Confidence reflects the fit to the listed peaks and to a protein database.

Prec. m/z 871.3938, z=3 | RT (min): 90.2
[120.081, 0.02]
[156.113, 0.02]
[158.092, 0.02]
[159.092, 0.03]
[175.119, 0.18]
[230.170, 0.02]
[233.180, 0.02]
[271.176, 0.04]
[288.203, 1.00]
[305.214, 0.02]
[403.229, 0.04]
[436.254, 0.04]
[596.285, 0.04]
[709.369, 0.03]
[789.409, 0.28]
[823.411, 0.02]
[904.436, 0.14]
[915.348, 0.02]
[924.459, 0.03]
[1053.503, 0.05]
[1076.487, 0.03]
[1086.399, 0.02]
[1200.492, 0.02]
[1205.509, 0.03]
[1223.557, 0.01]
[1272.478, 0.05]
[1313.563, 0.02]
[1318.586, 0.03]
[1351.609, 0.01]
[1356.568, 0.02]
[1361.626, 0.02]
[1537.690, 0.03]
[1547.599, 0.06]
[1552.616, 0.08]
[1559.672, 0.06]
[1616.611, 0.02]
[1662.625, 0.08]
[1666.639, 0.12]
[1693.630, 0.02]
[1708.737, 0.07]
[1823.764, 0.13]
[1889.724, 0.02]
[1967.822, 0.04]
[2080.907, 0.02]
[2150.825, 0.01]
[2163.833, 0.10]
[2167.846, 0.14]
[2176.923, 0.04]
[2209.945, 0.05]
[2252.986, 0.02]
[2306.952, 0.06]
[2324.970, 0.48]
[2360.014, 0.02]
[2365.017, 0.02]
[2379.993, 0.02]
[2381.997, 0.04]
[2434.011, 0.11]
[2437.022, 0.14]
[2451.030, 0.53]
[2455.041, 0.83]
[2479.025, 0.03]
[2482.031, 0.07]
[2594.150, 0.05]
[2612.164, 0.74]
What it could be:
* [+304.2071]-MC[+57.0215]INTEWGAFGDDGSLEDIR with a sodium ion in place of a proton (+21.982 Da) (unlocalised) - probable
Source protein: Hexokinase-1 (Hk1, P05708) | Neutral mass: 2611.160 Da
Peak labels: imm(F) at 120.081, y1-NH3 at 158.092, imm(W) at 159.092, y1 at 175.119, y2-NH3 at 271.176, y2 at 288.203, intact tag at 305.214, y3 at 403.229, b1 at 436.254, b2 at 596.285, b3 at 709.369, y7 at 789.409, b4 at 823.411, y8 at 904.436, b5 at 924.459, y10 at 1076.487, y11 at 1223.557, b8 at 1318.586, y13 at 1351.609, y14 at 1537.690, b12 at 1708.737, b13 at 1823.764, b15 at 1967.822, b16 at 2080.907, y19 at 2176.923, b17 at 2209.945, b18-H2O at 2306.952, b18 at 2324.970, parent at 2612.164

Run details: The sample originates from Rattus norvegicus. The sample: material: hippocampus; time: aged (70 weeks old at start); tmt mix: ethanol gavage and water gavage rats; fraction: 19. Protease: trypsin. Source instrument: Q Exactive HF.